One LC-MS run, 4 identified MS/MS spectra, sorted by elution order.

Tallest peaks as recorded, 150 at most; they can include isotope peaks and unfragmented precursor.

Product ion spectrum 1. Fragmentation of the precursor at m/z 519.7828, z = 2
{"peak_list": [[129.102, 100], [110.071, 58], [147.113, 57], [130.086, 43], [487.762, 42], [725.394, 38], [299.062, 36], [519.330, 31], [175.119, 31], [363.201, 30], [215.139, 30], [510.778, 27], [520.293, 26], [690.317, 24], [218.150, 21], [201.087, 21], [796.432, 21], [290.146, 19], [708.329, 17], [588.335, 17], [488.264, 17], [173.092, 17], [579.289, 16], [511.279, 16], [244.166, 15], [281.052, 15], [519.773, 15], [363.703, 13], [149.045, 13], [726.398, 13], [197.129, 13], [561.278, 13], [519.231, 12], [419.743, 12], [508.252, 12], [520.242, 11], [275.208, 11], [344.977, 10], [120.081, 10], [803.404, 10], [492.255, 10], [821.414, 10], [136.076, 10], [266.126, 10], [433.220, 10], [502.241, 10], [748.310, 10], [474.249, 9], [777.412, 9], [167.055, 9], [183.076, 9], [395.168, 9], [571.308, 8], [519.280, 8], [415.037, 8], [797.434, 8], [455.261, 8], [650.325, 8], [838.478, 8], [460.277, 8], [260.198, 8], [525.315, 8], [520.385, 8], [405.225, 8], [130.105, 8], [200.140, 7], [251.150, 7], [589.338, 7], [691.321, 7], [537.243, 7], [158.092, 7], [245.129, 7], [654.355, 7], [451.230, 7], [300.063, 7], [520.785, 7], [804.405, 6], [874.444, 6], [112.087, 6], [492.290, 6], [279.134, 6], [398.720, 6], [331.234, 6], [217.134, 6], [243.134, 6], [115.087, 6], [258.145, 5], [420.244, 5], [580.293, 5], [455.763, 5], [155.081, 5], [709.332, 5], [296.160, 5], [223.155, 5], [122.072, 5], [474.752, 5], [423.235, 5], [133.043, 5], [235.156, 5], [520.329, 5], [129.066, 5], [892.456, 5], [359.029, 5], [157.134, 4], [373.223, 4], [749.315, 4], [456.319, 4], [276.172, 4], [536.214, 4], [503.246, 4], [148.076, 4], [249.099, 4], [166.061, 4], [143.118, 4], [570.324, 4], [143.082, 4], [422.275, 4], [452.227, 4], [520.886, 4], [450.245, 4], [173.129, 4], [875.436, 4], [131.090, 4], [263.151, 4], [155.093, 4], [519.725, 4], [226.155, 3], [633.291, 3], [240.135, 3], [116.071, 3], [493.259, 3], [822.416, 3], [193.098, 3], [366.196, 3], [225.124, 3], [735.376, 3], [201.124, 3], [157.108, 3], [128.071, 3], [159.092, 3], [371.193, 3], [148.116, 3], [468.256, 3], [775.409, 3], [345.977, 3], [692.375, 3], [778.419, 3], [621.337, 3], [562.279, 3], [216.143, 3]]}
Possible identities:
1. EALHQELAK: high, 99%
Monoisotopic mass: 1037.5506 Da
Error: +0.5 ppm
Explained intensity: 54%
Precursor neutral mass: 1037.551 Da
Peaks accounted for: 110.071 is Imm-H | 129.102 is y_1-H2O | 130.086 is y_1-NH3 | 130.105 is y_1-H2O 13C | 131.090 is y_1-NH3 13C | 147.113 is y_1 | 148.116 is y_1 13C | 173.092 is a_2 | 183.076 is b_2-H2O | 200.140 is y_2-H2O | 201.087 is b_2 | 201.124 is y_2-NH3 | 215.139 is int. EL-CO | 216.143 is int. EL-CO 13C | 218.150 is y_2 | 223.155 is int. LH-CO | 225.124 is int. EL-H2O | 243.134 is int. EL | 251.150 is int. LH | 266.126 is int. HQ | 290.146 is b_5^2+ | 296.160 is b_3-H2O | 331.234 is y_3 | 363.201 is y_6^2+ | 363.703 is y_6^2+ 13C | 371.193 is int. QEL | 395.168 is int. HQE | 419.743 is y_7^2+ | 420.244 is y_7^2+ 13C | 423.235 is a_4 | 433.220 is b_4-H2O | 450.245 is int. ALHQ | 451.230 is b_4 | 455.261 is y_8^2+ | 455.763 is y_8^2+ 13C | 460.277 is y_4 | 508.252 is int. LHQE | 510.778 is precursor-H2O^2+ | 511.279 is precursor-H2O^2+ 13C | 561.278 is b_5-H2O | 562.279 is b_5-H2O 13C | 570.324 is y_5-H2O | 571.308 is y_5-NH3 | 579.289 is b_5 | 580.293 is b_5 13C | 588.335 is y_5 | 589.338 is y_5 13C | 690.317 is b_6-H2O | 691.321 is b_6-H2O 13C | 708.329 is b_6 | 709.332 is b_6 13C | 725.394 is y_6 | 726.398 is y_6 13C | 803.404 is b_7-H2O | 804.405 is b_7-H2O 13C | 821.414 is b_7 | 822.416 is b_7 13C | 838.478 is y_7 | 874.444 is b_8-H2O | 892.456 is b_8

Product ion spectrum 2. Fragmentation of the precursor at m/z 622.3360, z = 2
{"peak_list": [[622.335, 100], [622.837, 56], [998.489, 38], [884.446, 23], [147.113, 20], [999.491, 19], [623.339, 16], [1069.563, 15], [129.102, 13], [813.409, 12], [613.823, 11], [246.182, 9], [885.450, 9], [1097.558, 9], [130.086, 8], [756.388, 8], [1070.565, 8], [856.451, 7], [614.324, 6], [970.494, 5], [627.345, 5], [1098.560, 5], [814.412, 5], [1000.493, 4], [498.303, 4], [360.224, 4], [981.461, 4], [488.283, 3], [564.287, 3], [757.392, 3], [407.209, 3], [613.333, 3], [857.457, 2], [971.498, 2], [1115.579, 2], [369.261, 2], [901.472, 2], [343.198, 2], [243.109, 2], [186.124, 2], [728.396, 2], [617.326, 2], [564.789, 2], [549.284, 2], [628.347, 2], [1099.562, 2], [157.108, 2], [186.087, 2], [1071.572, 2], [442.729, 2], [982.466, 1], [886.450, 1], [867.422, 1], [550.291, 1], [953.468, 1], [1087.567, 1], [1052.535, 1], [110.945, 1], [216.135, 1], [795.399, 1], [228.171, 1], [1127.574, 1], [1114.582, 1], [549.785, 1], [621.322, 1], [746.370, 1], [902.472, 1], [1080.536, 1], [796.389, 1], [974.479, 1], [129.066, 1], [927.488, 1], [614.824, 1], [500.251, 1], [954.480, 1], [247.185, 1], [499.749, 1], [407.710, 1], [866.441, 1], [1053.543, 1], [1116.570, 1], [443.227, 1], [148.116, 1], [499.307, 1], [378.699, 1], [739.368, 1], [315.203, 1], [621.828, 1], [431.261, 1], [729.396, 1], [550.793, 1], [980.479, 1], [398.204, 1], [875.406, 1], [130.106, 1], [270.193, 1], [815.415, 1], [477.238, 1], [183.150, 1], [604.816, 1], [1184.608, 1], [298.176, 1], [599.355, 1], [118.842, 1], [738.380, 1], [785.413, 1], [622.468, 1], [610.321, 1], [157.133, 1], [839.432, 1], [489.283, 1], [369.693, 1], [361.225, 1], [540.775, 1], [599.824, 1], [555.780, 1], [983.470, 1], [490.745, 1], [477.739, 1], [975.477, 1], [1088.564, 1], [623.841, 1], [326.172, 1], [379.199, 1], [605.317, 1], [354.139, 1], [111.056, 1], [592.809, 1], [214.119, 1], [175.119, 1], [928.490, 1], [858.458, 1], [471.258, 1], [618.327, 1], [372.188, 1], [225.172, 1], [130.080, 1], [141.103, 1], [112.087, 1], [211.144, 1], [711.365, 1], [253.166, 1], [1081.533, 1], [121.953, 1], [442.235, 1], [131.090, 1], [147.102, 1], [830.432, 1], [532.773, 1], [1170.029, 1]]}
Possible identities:
1. RLVEEEGANVK: high, 99%
Monoisotopic mass: 1242.6568 Da
Error: +0.5 ppm
Explained intensity: 92%
Precursor neutral mass: 1242.657 Da
Peaks accounted for: 112.087 is Imm-R-NH3 | 129.066 is int. GA | 129.102 is y_1-H2O | 130.086 is y_1-NH3 | 130.106 is y_1-H2O 13C | 131.090 is y_1-NH3 13C | 147.113 is y_1 | 148.116 is y_1 13C | 186.087 is int. AN | 186.124 is int. NV-CO | 214.119 is int. NV | 228.171 is y_2-H2O | 243.109 is int. GAN | 246.182 is y_2 | 247.185 is y_2 13C | 253.166 is b_2-NH3 | 270.193 is b_2 | 343.198 is y_3-NH3 | 360.224 is y_3 | 361.225 is y_3 13C | 369.261 is b_3 | 369.693 is b_6-H2O^2+ | 378.699 is b_6^2+ | 379.199 is b_6^2+ 13C | 398.204 is b_7-H2O^2+ | 407.209 is b_7^2+ | 407.710 is b_7^2+ 13C | 431.261 is y_4 | 442.729 is b_8^2+ | 443.227 is b_8^2+ 13C | 471.258 is y_5-NH3 | 488.283 is y_5 | 489.283 is y_5 13C | 490.745 is b_9-H2O^2+ | 498.303 is b_4 | 499.307 is b_4 13C | 499.749 is b_9^2+ | 500.251 is b_9^2+ 13C | 540.775 is b_10-NH3^2+ | 549.284 is b_10^2+ | 549.785 is b_10^2+ 13C | 550.291 is b_10^2+ 13C2 | 550.793 is b_10^2+ 13C3 | 599.355 is a_5 | 610.321 is b_5-NH3 | 613.333 is precursor-H2O^2+ | 613.823 is precursor-NH3^2+ | 614.324 is precursor-NH3^2+ 13C | 614.824 is precursor-NH3^2+ 13C2 | 617.326 is y_6 | 618.327 is y_6 13C | 622.335 is precursor^2+ | 622.837 is precursor^2+ 13C | 623.339 is precursor^2+ 13C2 | 623.841 is precursor^2+ 13C3 | 627.345 is b_5 | 628.347 is b_5 13C | 728.396 is a_6 | 729.396 is a_6 13C | 738.380 is b_6-H2O | 739.368 is b_6-NH3 | 746.370 is y_7 | 756.388 is b_6 | 757.392 is b_6 13C | 785.413 is a_7 | 795.399 is b_7-H2O | 796.389 is b_7-NH3 | 813.409 is b_7 | 814.412 is b_7 13C | 815.415 is b_7 13C2 | 856.451 is a_8 | 857.457 is a_8 13C | 858.458 is a_8 13C2 | 866.441 is b_8-H2O | 867.422 is b_8-NH3 | 875.406 is y_8 | 884.446 is b_8 | 885.450 is b_8 13C | 886.450 is b_8 13C2 | 970.494 is a_9 | 971.498 is a_9 13C | 974.479 is y_9 | 975.477 is y_9 13C | 980.479 is b_9-H2O | 981.461 is b_9-NH3 | 982.466 is b_9-NH3 13C | 983.470 is b_9-NH3 13C2 | 998.489 is b_9 | 999.491 is b_9 13C | 1000.493 is b_9 13C2 | 1069.563 is y_10-H2O | 1070.565 is y_10-H2O 13C | 1071.572 is y_10-H2O 13C2 | 1080.536 is b_10-NH3 | 1081.533 is b_10-NH3 13C | 1087.567 is y_10 | 1088.564 is y_10 13C | 1097.558 is b_10 | 1098.560 is b_10 13C | 1099.562 is b_10 13C2

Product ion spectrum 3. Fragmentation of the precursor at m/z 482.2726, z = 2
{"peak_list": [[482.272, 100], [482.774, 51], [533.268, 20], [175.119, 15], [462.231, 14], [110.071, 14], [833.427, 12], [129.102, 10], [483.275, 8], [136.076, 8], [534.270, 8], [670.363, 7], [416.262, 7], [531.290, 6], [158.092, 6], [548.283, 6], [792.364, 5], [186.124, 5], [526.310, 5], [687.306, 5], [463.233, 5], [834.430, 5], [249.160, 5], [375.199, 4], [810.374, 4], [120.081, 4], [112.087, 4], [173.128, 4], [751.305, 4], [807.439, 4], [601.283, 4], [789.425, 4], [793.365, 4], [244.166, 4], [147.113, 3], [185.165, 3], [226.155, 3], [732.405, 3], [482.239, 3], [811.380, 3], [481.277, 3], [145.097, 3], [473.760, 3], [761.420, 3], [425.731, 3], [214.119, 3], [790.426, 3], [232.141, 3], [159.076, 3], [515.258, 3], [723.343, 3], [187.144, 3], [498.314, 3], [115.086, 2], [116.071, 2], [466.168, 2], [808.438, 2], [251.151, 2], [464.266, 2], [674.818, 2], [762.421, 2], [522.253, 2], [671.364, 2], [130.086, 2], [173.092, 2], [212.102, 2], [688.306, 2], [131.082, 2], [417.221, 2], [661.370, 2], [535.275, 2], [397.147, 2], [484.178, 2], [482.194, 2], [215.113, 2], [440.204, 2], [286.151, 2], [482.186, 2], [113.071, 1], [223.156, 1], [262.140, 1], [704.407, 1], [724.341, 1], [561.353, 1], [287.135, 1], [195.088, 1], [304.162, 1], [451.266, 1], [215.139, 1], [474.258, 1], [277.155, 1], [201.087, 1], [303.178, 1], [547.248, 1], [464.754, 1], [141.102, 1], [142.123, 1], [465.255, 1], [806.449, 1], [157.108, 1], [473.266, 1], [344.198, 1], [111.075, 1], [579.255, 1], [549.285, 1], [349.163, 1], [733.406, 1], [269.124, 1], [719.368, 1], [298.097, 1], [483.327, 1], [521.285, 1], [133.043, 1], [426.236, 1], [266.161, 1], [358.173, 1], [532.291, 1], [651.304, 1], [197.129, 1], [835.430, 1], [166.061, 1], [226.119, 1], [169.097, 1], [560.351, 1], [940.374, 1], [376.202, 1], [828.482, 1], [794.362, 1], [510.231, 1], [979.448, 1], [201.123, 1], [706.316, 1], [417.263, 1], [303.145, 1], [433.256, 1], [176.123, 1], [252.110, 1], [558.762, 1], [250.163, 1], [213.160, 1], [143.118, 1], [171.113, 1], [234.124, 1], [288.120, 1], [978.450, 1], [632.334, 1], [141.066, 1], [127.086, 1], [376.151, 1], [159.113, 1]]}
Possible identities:
1. IYRDLAGR: high, 99%
Monoisotopic mass: 962.5298 Da
Error: +0.9 ppm
Explained intensity: 51%
Precursor neutral mass: 962.531 Da
Peaks accounted for: 112.087 is Imm-R-NH3 | 136.076 is Imm-Y | 157.108 is y_1-H2O | 158.092 is y_1-NH3 | 175.119 is y_1 | 176.123 is y_1 13C | 215.113 is y_2-NH3 | 232.141 is y_2 | 249.160 is a_2 | 250.163 is a_2 13C | 277.155 is b_2 | 286.151 is y_3-NH3 | 303.178 is y_3 | 344.198 is y_6^2+ | 416.262 is y_4 | 417.221 is y_7-NH3^2+ | 417.263 is y_4 13C | 425.731 is y_7^2+ | 426.236 is y_7^2+ 13C | 433.256 is b_3 | 473.266 is precursor-H2O^2+ | 473.760 is precursor-NH3^2+ | 474.258 is precursor-NH3^2+ 13C | 482.272 is precursor^2+ | 482.774 is precursor^2+ 13C | 483.275 is precursor^2+ 13C2 | 531.290 is y_5 | 532.291 is y_5 13C | 548.283 is b_4 | 549.285 is b_4 13C | 661.370 is b_5 | 670.363 is y_6-NH3 | 671.364 is y_6-NH3 13C | 704.407 is a_6 | 732.405 is b_6 | 733.406 is b_6 13C | 789.425 is b_7 | 790.426 is b_7 13C | 833.427 is y_7-NH3 | 834.430 is y_7-NH3 13C | 835.430 is y_7-NH3 13C2
Probable second peptide in the scan: NVIHGSDSVASAER/3 at m/z 481.24, with 214.119 is b_2 | 304.162 is y_2 | 375.199 is y_3 | 462.231 is y_4 | 464.266 is b_4 | 521.285 is b_5 | 533.268 is y_5 | 632.334 is y_6 | 719.368 is y_7 | 723.343 is b_7 | 810.374 is b_8 | 978.450 is y_10

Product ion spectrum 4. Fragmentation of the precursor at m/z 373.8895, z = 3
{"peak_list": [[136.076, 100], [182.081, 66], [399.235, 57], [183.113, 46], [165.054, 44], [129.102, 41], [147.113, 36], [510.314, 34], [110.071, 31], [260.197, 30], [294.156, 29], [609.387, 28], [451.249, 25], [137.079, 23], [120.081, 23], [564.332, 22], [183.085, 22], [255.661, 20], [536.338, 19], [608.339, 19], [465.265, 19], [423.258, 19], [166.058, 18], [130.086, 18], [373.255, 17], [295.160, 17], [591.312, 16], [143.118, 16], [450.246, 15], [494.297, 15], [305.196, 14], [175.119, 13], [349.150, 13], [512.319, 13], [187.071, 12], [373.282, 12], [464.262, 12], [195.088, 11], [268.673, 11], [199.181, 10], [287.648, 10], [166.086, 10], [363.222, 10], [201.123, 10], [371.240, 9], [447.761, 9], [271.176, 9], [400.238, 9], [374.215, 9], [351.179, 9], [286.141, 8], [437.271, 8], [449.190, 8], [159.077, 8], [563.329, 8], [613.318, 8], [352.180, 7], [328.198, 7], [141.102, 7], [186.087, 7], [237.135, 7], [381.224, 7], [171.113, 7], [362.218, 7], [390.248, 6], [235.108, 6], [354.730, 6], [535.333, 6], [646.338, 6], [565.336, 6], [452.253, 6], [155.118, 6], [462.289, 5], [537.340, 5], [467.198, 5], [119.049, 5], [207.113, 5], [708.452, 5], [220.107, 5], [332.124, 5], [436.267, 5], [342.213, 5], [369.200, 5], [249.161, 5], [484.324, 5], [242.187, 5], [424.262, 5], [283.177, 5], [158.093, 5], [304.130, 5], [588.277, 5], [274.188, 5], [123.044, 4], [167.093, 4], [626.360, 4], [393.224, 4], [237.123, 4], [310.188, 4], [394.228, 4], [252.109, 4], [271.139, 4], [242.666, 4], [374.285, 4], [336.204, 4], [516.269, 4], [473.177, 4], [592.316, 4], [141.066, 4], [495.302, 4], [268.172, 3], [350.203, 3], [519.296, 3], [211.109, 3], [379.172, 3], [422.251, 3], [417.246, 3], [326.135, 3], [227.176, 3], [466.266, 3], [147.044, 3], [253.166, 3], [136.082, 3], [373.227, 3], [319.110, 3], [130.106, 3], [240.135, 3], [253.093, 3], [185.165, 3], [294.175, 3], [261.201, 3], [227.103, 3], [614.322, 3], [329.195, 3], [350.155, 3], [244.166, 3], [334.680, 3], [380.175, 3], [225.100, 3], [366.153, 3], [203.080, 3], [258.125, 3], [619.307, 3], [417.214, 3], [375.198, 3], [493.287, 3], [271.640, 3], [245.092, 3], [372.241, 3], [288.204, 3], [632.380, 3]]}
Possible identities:
1. KAAAGINAYLK: high, 99%
Monoisotopic mass: 1118.6448 Da
Error: +1.7 ppm
Explained intensity: 34%
Precursor neutral mass: 1118.647 Da
Peaks accounted for: 129.102 is y_1-H2O | 130.086 is y_1-NH3 | 130.106 is y_1-H2O 13C | 136.076 is Imm-Y | 137.079 is Imm-Y 13C | 147.113 is y_1 | 183.113 is b_2-NH3 | 242.187 is y_2-H2O | 253.166 is b_3-H2O | 260.197 is y_2 | 261.201 is y_2 13C | 271.139 is int. AAAG | 271.176 is b_3 | 342.213 is b_4 | 349.150 is int. NAY | 350.155 is int. NAY 13C | 371.240 is a_5 | 372.241 is a_5 13C | 381.224 is b_5-H2O | 399.235 is b_5 | 400.238 is b_5 13C | 423.258 is y_3 | 424.262 is y_3 13C | 484.324 is a_6 | 494.297 is y_4 | 495.302 is y_4 13C | 512.319 is b_6 | 591.312 is y_5-NH3 | 592.316 is y_5-NH3 13C | 608.339 is y_5 | 626.360 is b_7
Probable second peptide in the scan: EVDAVVHVVR/3 at m/z 374.88, with 175.119 is y_1 | 274.188 is y_2 | 373.255 is y_3 | 510.314 is y_4 | 609.387 is y_5 | 613.318 is b_6 | 708.452 is y_6

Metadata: enzyme=trypsin. These are HCD spectra acquired on Orbitrap Exploris 480.